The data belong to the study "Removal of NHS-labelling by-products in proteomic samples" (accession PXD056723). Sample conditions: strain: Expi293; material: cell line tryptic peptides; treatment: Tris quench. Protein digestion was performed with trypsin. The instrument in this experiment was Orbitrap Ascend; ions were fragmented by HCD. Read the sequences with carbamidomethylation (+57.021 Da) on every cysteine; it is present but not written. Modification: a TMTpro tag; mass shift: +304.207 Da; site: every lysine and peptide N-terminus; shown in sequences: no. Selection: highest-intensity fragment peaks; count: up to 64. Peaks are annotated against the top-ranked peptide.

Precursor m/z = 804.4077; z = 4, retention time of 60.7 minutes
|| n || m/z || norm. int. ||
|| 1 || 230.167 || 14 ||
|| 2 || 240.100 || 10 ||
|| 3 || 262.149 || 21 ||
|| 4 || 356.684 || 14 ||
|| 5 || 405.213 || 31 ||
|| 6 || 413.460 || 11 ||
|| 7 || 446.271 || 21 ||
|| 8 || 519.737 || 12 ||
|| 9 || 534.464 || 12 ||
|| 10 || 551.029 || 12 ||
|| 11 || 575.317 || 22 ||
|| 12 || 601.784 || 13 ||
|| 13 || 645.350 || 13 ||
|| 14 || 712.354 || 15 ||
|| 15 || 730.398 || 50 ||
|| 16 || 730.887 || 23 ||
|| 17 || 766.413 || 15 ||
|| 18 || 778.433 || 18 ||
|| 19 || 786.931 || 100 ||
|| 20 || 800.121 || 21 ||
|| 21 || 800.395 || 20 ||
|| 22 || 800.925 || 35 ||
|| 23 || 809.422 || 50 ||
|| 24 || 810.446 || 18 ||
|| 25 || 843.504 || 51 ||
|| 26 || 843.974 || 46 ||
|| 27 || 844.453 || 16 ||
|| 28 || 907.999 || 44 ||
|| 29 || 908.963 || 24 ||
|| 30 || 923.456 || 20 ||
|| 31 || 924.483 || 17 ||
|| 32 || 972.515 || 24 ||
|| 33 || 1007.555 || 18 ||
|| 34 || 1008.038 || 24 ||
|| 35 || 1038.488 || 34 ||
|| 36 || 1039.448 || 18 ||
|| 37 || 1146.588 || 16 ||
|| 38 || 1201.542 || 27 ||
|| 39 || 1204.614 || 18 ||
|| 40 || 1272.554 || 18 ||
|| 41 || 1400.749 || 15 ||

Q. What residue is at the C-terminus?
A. It is arginine (R).

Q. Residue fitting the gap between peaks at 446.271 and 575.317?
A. Gap 129.046: glutamate (E), residue mass 129.043.

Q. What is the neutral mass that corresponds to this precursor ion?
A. Using (m/z − 1.00728) × 4, the mass is 3213.602 Da.

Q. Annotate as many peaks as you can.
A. 786.931 b11^2+, 730.398 b10^2+, 809.422 y7, 907.999 b13^2+, 1038.488 y9, 405.213 y7^2+, 1201.542 y10, 575.317 y5, 262.149 y2, 446.271 y4, 923.456 y8, 778.433 b11-17^2+, 1007.555 b15^2+, 1146.588 b17^2+, 356.684 y6^2+, 645.350 b8^2+

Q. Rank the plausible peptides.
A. LNQSQREELGLIEQAYDNPHEALSR (confidence 99%)